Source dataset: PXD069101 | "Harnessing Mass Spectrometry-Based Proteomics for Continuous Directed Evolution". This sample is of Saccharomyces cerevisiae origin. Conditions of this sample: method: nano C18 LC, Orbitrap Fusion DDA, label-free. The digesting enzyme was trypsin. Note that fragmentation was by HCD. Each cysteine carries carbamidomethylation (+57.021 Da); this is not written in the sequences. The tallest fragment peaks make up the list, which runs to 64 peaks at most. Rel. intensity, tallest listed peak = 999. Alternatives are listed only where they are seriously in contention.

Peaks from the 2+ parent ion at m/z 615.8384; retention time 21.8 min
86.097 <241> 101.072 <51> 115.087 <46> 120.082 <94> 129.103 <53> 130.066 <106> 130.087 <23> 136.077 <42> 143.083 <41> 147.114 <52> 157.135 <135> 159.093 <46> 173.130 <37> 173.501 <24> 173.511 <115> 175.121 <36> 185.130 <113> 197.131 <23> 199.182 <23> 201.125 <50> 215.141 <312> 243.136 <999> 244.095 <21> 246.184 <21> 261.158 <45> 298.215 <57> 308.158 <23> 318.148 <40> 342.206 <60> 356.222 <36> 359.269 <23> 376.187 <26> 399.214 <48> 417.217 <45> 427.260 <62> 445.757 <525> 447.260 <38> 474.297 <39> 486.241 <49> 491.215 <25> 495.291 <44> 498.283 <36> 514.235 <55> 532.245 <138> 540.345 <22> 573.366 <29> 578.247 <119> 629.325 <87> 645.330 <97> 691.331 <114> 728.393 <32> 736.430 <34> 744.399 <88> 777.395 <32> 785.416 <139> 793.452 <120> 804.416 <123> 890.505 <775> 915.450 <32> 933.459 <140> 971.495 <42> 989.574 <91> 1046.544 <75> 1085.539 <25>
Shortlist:
1) ALIELLSDDNK 99%
Matched intensity: 24%; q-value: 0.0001; Protein match: Epsin-3 (ENT3, P47160); Measured neutral mass: 1229.662 Da; Residues whose order the peaks leave open: A1-L2
Peak assignments:
L/I immonium: 86.097
y(8): 933.459
a(2): 157.135
y(7): 804.416
y(5): 578.247
y(6): 691.331
b(2): 185.130
y(9): 1046.544
b(4): 427.260
b(3): 298.215
y(1)-H2O: 129.103
y(1): 147.114
y(2): 261.158
internal LIE: 356.222
y(8)-H2O: 915.450
y(3): 376.187
y(4): 491.215
y(1)-NH3: 130.087
b(5): 540.345